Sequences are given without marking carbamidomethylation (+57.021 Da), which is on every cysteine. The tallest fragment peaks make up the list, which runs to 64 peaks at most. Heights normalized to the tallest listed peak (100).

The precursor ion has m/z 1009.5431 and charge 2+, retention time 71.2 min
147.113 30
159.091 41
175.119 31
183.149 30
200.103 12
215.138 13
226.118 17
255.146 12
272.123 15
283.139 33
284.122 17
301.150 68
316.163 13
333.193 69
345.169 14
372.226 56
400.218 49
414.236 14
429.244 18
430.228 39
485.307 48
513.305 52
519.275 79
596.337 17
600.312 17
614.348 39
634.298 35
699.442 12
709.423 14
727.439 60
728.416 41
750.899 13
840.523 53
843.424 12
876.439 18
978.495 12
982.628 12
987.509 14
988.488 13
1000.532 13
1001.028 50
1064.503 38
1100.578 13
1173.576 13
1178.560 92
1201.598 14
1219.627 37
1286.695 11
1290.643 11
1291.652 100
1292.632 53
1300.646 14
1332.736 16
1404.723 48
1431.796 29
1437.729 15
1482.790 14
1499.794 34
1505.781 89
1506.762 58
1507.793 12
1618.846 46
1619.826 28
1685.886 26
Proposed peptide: KGDVLTLLNSTNKDWWK
Probability: 0.99
Molecular formula: C92H144N24O27; Precursor mass error: +4.1 ppm; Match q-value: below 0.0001; Observed mass: 2017.072 Da
Fragment ions: {"y1": 147.113, "y2": 333.193, "y3": 519.275, "y4": 634.298, "y6": 876.439, "y8": 1064.503, "y9": 1178.560, "y10": 1291.652, "y11": 1404.723, "y12": 1505.781, "y13": 1618.846, "b3": 301.150, "b4": 400.218, "b5": 513.305, "b6": 614.348, "b7": 727.439, "b8": 840.523, "b14": 1499.794, "b15": 1685.886, "y2-NH3": 316.163, "b3-H2O": 283.139, "b3-NH3": 284.122, "b6-H2O": 596.337, "b7-H2O": 709.423, "b14-NH3": 1482.790, "a4": 372.226, "a5": 485.307, "a7": 699.442, "p-H2O 2+": 1000.532, "p-NH3 2+": 1001.028, "internal LT": 215.138, "internal GDV": 272.123, "imm(W)": 159.091}

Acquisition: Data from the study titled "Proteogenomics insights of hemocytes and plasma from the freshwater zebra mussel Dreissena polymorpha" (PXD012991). In terms of species, the sample is from Dreissena polymorpha. The protease here was trypsin. Instrument | Q Exactive.